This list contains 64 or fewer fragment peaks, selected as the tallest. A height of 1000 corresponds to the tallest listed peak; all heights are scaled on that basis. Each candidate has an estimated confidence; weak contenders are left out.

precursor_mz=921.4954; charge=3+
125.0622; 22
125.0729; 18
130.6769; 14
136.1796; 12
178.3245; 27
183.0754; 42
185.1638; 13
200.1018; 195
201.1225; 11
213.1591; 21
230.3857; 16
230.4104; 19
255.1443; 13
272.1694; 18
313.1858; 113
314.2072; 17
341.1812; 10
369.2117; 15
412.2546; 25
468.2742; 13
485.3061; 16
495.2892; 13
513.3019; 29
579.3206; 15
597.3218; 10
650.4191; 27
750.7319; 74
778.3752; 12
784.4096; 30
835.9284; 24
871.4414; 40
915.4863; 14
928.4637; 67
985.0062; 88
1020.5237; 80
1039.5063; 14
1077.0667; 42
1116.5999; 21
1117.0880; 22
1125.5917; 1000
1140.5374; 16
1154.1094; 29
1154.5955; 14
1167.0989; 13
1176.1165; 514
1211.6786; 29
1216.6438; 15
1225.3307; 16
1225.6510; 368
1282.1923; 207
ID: AQIVTPLALNATNEDLATGEVVNRPR (0.90)
Monoisotopic mass: 2761.4723 Da; Matched intensity: 87%; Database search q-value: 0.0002; Precursor neutral mass: 2761.464 Da; Stretches of unproven order: A1-Q2, T12-D15, L16-R24, P25-R26
Identified fragments: 183.08 [b2-NH3]; 185.16 [int. IV-CO]; 200.10 [b2]; 201.12 [int. VT]; 213.16 [int. IV]; 255.14 [y2-NH3]; 272.17 [y2]; 313.19 [b3]; 314.21 [int. IVT]; 412.25 [b4]; 485.31 [a5]; 495.29 [b5-H2O]; 513.30 [b5]; 835.93 [y15++]; 871.44 [y16++]; 915.49 [precursor-H2O+++]; 928.46 [y17++]; 985.01 [y18++]; 1020.52 [y19++]; 1077.07 [y20++]; 1117.09 [y21-NH3++]; 1125.59 [y21++]; 1176.12 [y22++]; 1211.68 [y11]; 1216.64 [y23-H2O++]; 1225.65 [y23++]; 1282.19 [y24++]

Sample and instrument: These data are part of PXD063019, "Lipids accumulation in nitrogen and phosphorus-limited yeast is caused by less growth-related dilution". Species in the dataset: Yarrowia lipolytica and Rhodotorula toruloides. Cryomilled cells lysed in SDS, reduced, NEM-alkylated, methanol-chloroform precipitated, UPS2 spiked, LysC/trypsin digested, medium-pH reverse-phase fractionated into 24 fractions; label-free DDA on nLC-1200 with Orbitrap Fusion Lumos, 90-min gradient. Sample details: strain: IFO0880; material: cells; method: label-free data-dependent acquisition, Orbitrap Fusion Lumos. Proteins were digested with trypsin. Fragmentation was carried out by HCD.